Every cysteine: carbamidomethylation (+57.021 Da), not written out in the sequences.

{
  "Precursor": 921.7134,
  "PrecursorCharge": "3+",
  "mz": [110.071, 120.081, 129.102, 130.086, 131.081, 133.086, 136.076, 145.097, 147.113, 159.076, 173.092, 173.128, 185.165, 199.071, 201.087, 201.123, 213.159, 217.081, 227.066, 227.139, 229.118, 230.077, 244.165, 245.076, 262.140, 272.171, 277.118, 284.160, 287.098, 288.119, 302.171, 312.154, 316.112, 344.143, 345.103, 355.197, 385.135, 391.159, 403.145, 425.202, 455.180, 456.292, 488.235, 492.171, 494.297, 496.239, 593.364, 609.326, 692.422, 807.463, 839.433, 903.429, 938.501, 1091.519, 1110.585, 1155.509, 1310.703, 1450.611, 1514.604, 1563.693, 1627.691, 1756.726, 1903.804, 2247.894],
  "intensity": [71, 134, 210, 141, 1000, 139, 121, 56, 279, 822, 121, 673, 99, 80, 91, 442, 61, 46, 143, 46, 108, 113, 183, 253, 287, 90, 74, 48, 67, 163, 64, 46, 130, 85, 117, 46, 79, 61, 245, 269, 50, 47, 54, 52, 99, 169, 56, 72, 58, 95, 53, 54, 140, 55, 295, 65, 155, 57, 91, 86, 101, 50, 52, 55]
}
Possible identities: {"SAEDLDDNFELDDEHDFM(+15.99)LAYDK": 0.99}
Modifications: oxidation on M18
Elemental formula: C118H167N27O48S
Calculated mass: 2762.1178 Da
Explained intensity: 71%
Backbone bonds with an ion: 15 of 22
From protein: Nucleolar protein 14 homolog (LOC118270217, A0A9R0D6I3)
Organism: Spodoptera frugiperda
Precursor neutral mass: 2762.118 Da
Ion assignments: immonium H at 110.071; immonium F at 120.081; y1-H2O at 129.102; y1-NH3 at 130.086; a2 at 131.081; immonium Y at 136.076; y1 at 147.113; b2 at 159.076; internal-AE-CO at 173.092; internal-AE at 201.087; internal-DL-CO at 201.123; internal-ED-CO at 217.081; internal-ED-H2O at 227.066; internal-DL at 229.118; internal-DN at 230.077; internal-ED at 245.076; y2 at 262.140; internal-FE at 277.118; b3 at 288.119; internal-AED at 316.112; internal-DLD at 344.143; internal-DDN at 345.103; b4-H2O at 385.135; internal-NFE at 391.159; b4 at 403.145; y3 at 425.202; internal-DDNF at 492.171; y4 at 496.239; y5 at 609.326; y7-CH4SO at 839.433; y7 at 903.429; y9-CH4SO at 1091.519; y9 at 1155.509; y12-CH4SO at 1450.611; y12 at 1514.604; y13-CH4SO at 1563.693; y13 at 1627.691; y14 at 1756.726; y15 at 1903.804; y18 at 2247.894

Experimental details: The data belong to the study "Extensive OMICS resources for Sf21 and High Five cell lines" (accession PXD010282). Species listed for the study: Spodoptera frugiperda and Trichoplusia ni. Sample details: strain: Sf21; material: cells; extract: tryptic peptides, high pH reversed-phase prefractionated; method: MaxQuant Andromeda peak list, HCD FTMS. Protein digestion was performed with trypsin. Charge deconvolution was applied to those fragments whose charge was readable.